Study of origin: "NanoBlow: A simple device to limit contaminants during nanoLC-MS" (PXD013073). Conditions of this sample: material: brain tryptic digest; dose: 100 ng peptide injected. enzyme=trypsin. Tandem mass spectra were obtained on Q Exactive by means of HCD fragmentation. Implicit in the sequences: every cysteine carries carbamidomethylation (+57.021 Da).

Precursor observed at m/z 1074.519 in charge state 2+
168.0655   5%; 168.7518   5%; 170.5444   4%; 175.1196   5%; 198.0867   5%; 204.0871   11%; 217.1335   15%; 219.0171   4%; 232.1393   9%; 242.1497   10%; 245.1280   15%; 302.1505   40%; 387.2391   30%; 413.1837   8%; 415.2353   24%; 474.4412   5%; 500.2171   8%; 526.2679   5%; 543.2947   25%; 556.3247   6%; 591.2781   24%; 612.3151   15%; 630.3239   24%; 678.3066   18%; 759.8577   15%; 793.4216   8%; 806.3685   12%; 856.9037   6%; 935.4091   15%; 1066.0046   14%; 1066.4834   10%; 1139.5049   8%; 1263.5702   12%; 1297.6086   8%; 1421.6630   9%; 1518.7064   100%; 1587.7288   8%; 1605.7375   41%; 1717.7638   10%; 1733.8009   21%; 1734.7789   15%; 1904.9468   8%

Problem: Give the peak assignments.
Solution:
175.1196: y1
232.1393: y2
591.2781: y5
678.3066: y6
806.3685: y7
935.4091: y8
1263.5702: y11
1421.6630: y13
1518.7064: y14
759.8577: y14++
1605.7375: y15
1733.8009: y16
245.1280: b2
302.1505: b3
415.2353: b4
543.2947: b5
630.3239: b6
1587.7288: y15-H2O
526.2679: b5-NH3
612.3151: b6-H2O
217.1335: a2
387.2391: a4
1066.0046: p-NH3++
242.1497: int IQ

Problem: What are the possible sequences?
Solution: PFGIQSPGTSQIEQSPMMGR - 0.99

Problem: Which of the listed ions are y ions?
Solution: y1, y2, y5, y6, y7, y8, y11, y13, y14, y15 and y16.

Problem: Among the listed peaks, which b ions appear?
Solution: b2, b3, b4, b5 and b6.